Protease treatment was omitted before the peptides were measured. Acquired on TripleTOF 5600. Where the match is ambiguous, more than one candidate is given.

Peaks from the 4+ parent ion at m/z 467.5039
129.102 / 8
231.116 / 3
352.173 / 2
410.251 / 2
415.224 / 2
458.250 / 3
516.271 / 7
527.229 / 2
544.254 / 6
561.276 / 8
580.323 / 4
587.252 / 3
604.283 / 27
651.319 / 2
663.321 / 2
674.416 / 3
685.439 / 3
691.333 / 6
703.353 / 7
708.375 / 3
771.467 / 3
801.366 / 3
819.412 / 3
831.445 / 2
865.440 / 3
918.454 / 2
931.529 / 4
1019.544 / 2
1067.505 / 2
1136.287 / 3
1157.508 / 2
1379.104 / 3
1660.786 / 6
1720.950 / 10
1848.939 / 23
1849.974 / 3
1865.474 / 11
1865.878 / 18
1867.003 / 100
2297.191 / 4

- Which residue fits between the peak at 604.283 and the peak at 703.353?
  Here the gap is 99.070, a match for valine (V) with its residue mass of 99.068.

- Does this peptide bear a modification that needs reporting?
  No reportable modification.

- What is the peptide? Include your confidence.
  QFREFKLSKVWRDQ, 99%

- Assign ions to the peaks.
  352.173  y5^2
415.224  b3-NH3
516.271  y8^2
544.254  b4-NH3
561.276  b4
580.323  y9^2
587.252  y4-NH3
604.283  y4
691.333  b5-NH3
703.353  y5
819.412  b6-NH3
831.445  y6
918.454  y7
931.529  b7-H2O
1019.544  b8-NH3
1720.950  b13
1867.003  p